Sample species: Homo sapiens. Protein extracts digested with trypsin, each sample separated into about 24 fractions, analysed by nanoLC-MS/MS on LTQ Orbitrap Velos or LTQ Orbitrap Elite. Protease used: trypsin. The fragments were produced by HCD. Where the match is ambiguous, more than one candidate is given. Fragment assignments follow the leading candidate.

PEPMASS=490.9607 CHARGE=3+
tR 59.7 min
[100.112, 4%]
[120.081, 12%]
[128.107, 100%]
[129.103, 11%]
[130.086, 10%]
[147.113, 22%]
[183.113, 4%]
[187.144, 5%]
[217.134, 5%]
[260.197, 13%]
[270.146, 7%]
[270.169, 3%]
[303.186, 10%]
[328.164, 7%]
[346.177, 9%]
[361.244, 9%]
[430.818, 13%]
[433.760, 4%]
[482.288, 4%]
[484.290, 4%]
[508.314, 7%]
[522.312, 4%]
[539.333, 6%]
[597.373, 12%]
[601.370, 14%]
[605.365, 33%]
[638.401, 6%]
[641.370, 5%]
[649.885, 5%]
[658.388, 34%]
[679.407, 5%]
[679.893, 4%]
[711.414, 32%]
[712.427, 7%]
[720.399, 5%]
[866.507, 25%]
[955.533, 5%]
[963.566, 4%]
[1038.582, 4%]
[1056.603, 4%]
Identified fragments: 147.11 y1 +K, 260.20 y2 +I, 361.24 y3 +T, 508.31 y4 +F, 605.37 y5 +P, 303.19 y5(2+), 720.40 y6 +D, 601.37 y10(2+), 658.39 y11(2+) +N, 270.15 b2 +(ac)-IN, 539.33 b4 +IR, 270.17 b4(2+), 638.40 b5 +V, 866.51 b7 +LD, 433.76 b7(2+), 963.57 b8 +P, 482.29 b8(2+), 129.10 y1-18, 130.09 y1-17, 649.89 y11-17(2+), 522.31 b4-17, 128.11 a1, 328.16 int. PFT-18, 346.18 int. PFT, 484.29 int. RVLD, 120.08 Imm-F
Best match: (ac)-INIRVLDPFTIK (confidence 0.99)
Theoretical neutral mass: 1469.8606 Da
Error: -0.2 ppm
Intensity explained: 77%
Backbone bonds with an ion: 10 of 11
From protein: Transketolase (TKT, P29401)
Measured neutral mass: 1469.860 Da
Residues the ladder does not order: I3-R4